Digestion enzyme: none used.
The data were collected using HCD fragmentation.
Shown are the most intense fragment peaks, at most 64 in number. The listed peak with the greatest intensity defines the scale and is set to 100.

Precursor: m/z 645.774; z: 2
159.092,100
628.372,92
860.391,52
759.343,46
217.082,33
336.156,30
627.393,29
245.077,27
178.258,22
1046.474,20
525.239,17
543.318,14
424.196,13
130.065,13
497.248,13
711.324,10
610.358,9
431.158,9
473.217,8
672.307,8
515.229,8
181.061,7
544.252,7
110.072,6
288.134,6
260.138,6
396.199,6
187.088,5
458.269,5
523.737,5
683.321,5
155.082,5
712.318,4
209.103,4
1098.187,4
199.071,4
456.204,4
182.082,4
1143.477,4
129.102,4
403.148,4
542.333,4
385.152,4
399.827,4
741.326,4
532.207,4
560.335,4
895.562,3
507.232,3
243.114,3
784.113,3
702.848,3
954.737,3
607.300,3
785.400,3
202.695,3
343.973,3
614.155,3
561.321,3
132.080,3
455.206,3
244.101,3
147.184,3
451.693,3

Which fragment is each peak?
182.082 [y1 +Y], 336.156 [y3 +PG], 473.217 [y4 +H], 544.252 [y5 +A], 672.307 [y6 +Q], 759.343 [y7 +S], 860.391 [y8 +T], 1046.474 [y9 +W], 523.737 [y9++], 245.077 [b2 +DE], 431.158 [b3 +W], 532.207 [b4 +T], 455.206 [y4-H2O], 741.326 [y7-H2O], 515.229 [y9-NH3++], 217.082 [a2], 155.082 [internal PG], 209.103 [internal AH], 260.138 [internal WT-CO], 288.134 [internal WT], 424.196 [internal SQAH], 110.072 [imm H], 159.092 [imm W]

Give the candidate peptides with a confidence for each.
DEWTSQAHPGY
Match probability: 0.99

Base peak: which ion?
Peak at m/z 159.092, assigned imm W: the immonium ion of tryptophan.

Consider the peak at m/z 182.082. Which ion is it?
m/z 182.082 is due to y1, that is, the last residue (Y), charge 1+.

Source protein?
Gem-associated protein 4 (GEMIN4, P57678), residues 799 to 809.